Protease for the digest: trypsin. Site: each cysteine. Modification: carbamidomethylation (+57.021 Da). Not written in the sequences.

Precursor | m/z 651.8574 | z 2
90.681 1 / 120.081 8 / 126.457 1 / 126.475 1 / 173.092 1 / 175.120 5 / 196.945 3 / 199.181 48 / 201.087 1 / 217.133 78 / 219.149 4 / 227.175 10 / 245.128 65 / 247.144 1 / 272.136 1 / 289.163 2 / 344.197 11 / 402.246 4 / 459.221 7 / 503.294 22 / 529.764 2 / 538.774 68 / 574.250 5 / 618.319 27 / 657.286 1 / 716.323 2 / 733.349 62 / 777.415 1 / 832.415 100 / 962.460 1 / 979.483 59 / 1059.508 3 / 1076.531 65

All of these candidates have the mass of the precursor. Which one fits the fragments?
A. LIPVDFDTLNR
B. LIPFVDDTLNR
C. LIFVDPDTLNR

Answer: B, LIPFVDDTLNR.

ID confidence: 0.99
Marked peaks: 175.120 y1 | 289.163 y2 | 402.246 y3 | 503.294 y4 | 618.319 y5 | 733.349 y6 | 832.415 y7 | 979.483 y8 | 1076.531 y9 | 538.774 y9++ | 227.175 b2 | 272.136 y2-NH3 | 716.323 y6-NH3 | 962.460 y8-NH3 | 1059.508 y9-NH3 | 529.764 y9-H2O++ | 199.181 a2 | 217.133 internal-PF-CO | 219.149 internal-FV-CO | 245.128 internal-PF | 247.144 internal-FV | 344.197 internal-PFV | 459.221 internal-PFVD | 574.250 internal-PFVDD | 120.081 F immonium